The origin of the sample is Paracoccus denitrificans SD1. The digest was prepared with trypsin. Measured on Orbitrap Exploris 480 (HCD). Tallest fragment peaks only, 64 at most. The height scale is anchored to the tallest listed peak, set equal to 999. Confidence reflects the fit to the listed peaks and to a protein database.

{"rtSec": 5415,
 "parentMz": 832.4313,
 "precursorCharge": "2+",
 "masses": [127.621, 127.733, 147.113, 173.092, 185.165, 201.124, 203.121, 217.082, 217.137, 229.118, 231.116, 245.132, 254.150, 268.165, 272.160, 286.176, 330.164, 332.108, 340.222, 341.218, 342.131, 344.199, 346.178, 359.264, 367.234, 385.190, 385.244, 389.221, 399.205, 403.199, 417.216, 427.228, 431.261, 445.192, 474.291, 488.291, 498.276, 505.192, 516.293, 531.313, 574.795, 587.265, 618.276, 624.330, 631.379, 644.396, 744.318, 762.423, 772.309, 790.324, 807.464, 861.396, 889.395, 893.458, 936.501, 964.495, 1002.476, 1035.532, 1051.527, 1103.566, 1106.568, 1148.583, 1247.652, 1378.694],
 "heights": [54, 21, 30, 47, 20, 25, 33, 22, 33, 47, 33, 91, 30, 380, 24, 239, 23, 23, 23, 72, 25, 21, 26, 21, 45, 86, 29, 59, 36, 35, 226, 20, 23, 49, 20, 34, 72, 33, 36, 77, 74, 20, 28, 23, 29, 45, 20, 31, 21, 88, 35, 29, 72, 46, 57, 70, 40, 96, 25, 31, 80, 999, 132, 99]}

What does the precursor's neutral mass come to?
1662.848 Da, calculated as (m/z − 1.00728) × 2.

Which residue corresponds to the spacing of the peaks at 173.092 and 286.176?
The gap equals 113.084 and corresponds to leucine or isoleucine (L/I), which has a residue mass of 113.084.

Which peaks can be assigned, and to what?
y1: 147.113
y3: 359.264
y4: 474.291
y5: 531.313
y6: 644.396
y7: 807.464
y8: 936.501
y9: 1051.527
y10: 1148.583
y10 2+: 574.795
y11: 1247.652
y11 2+: 624.330
y12: 1378.694
b2: 173.092
b3: 286.176
b4: 417.216
b3-H2O: 268.165
b4-H2O: 399.205
b5-H2O: 498.276
a4: 389.221
internal-MV-CO: 203.121
internal-IM-CO: 217.137
internal-MV: 231.116
internal-IM: 245.132
internal-PDE: 342.131
internal-IMV: 344.199
internal-TIM: 346.178
internal-PDEY: 505.192
internal-PDEYL: 618.276

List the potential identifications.
ATIMVPDEYLGDVLK (confidence 99%)

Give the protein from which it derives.
Elongation factor 4 (lepA, A1BAD7), residues 424 to 438.

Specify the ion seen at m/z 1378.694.
The peak at m/z 1378.694 comes from y12, that is, the last 12 residues (MVPDEYLGDVLK), charge 1+.

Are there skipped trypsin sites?
It has none.